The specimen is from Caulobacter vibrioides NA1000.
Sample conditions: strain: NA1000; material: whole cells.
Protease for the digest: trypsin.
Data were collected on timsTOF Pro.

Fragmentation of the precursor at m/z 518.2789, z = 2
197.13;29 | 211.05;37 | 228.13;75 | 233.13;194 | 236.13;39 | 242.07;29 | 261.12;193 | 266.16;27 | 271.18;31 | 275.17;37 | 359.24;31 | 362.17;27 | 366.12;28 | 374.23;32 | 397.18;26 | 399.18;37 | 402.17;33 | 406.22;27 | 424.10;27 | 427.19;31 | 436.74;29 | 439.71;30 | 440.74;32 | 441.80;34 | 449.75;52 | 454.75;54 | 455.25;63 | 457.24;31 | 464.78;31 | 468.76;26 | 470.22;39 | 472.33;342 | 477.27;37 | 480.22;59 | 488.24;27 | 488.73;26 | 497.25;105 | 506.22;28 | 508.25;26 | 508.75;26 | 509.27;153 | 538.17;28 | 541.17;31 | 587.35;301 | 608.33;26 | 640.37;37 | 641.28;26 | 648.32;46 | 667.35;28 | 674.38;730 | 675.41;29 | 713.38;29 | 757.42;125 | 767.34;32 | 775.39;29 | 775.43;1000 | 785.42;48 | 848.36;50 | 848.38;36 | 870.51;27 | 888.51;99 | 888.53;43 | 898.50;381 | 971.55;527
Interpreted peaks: 359.24 (y_3 +ALR) | 472.33 (y_4 +L) | 587.35 (y_5 +D) | 674.38 (y_6 +S) | 775.43 (y_7 +T) | 888.51 (y_8 +L) | 261.12 (b_2 +M[Oxidation]L) | 362.17 (b_3 +T) | 271.18 (y_2-NH3) | 757.42 (y_7-H2O) | 870.51 (y_8-H2O) | 197.13 (b_2-CH4SO) | 233.13 (a_2) | 509.27 (prec-H2O(2+))
Likeliest peptide: M[Oxidation]LTSDLALR, 99%
PTMs: oxidation on M1; Formula: C43H78N12O15S; Calculated mass: 1034.5430 Da; Intensity explained: 55%; Protein: Catalase-peroxidase (katG, O31066); Residues: 364-372; Taxon: Caulobacter vibrioides